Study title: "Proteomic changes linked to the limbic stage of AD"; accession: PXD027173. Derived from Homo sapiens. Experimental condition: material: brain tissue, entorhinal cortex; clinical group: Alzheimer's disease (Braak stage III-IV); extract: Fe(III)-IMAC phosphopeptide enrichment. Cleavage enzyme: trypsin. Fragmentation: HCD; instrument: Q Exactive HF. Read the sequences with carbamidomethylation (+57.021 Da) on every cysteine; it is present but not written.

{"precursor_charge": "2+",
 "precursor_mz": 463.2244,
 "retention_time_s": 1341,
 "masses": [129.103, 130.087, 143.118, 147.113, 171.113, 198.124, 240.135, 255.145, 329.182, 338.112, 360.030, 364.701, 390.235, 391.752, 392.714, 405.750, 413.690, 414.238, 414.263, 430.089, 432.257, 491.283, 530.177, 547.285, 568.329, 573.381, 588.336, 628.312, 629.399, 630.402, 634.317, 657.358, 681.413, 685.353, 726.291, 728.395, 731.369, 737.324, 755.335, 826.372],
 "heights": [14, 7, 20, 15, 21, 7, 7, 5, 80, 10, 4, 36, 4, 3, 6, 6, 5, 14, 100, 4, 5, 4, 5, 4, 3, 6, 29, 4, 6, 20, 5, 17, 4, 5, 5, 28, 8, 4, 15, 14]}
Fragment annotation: [(129.103, "y1-H2O"), (130.087, "y1-NH3"), (143.118, "a2"), (147.113, "y1"), (171.113, "b2"), (240.135, "b3-H3PO4"), (329.182, "y7-H3PO4^2"), (338.112, "b3"), (364.701, "y8-H3PO4^2"), (390.235, "y4"), (413.690, "y8^2"), (414.238, "parent-H3PO4^2"), (491.283, "y5"), (588.336, "y6"), (657.358, "y7-H3PO4"), (728.395, "y8-H3PO4"), (737.324, "y7-H2O"), (755.335, "y7"), (826.372, "y8")]
Ranked matches:
* VAS(+79.97)PTSGVK | 0.99
PTMs: phosphorylation on S3
Formula: C36H65N10O16P
Error: +2.7 ppm
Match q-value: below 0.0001
Species: Homo sapiens
Measured neutral mass: 924.434 Da
Stretches of unproven order: S6-V8